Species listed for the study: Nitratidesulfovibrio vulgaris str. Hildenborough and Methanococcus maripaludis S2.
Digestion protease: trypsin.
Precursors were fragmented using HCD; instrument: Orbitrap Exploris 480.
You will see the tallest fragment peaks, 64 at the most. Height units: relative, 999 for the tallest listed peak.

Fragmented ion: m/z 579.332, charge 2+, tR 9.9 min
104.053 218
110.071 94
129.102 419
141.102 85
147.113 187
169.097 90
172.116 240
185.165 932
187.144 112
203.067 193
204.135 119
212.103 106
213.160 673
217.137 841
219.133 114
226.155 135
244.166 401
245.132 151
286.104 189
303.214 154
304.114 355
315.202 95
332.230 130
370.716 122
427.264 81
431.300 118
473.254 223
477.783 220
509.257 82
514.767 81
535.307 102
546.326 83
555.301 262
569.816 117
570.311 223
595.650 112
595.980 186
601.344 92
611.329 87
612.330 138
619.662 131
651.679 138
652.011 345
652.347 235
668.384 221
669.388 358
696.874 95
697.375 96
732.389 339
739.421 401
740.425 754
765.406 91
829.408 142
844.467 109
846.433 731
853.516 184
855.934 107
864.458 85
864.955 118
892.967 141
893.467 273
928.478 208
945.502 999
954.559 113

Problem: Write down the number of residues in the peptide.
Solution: Residue count: 11.

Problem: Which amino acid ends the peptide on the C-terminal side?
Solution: Lysine, K.

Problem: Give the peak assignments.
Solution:
147.113  y(1) +K
204.135  y(2) +G
332.230  y(3) +K
431.300  y(4) +V
546.326  y(5) +D
732.389  y(7) +GE
846.433  y(8) +N
945.502  y(9) +V
473.254  y(9)++
213.160  b(2) +VI
612.330  b(6)
129.102  y(1)-H2O
315.202  y(3)-NH3
829.408  y(8)-NH3
928.478  y(9)-NH3
185.165  a(2)

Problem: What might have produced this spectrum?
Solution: VIVNGEDVKGK
Match probability: 0.99

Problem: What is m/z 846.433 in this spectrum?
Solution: The peak at m/z 846.433 is the ion y(8), which here means the last 8 residues (NGEDVKGK), charge 1+.

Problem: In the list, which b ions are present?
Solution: b2 and b6.

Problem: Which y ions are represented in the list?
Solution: y1, y2, y3, y4, y5, y7, y8 and y9.

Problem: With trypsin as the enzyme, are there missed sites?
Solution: 1 (after K9).